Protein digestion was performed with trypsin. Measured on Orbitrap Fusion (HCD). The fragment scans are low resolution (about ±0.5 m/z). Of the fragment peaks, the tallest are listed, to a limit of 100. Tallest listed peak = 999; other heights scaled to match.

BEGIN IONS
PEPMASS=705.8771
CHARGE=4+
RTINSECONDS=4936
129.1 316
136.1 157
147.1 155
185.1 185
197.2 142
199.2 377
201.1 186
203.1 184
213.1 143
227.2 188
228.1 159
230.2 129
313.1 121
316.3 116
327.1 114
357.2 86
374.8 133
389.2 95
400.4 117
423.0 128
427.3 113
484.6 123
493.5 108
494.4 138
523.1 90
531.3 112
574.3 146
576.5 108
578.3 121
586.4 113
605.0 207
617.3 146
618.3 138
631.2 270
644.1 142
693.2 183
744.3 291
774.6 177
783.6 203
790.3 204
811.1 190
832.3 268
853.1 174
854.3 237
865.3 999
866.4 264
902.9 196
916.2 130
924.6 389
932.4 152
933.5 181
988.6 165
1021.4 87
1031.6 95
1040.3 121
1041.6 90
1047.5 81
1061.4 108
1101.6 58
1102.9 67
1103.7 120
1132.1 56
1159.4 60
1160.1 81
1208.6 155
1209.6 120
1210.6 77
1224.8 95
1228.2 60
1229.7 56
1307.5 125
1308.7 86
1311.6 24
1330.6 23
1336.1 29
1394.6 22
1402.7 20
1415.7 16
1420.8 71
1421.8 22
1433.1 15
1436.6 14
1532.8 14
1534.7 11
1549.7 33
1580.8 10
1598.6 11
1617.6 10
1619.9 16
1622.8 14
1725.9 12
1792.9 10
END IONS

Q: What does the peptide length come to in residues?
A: 25 residues.

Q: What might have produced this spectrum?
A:
1. KAM(ox)VQGITQNNAQIVFEALMSNLRK (99%)

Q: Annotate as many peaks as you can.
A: 924.6: y16(2+), 129.1: y1-H2O, 744.3: b7, 631.2: b6, 605.0: y10(2+), 693.2: y18(3+), 988.6: y17(2+), 1208.6: y10, 147.1: y1, 932.4: y8, 574.3: b5, 617.3: y5, 374.8: y6(2+), 1307.5: y11, 1209.6: y10 M+1, 316.3: b6(2+), 531.3: y9(2+), 1061.4: y9, 1308.7: y11 M+1, 1420.8: y12, 1102.9: b20(2+), 1311.6: y23(2+), 1421.8: y12 M+1, 1619.9: y14

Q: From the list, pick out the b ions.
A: b5, b6, b7 and b20.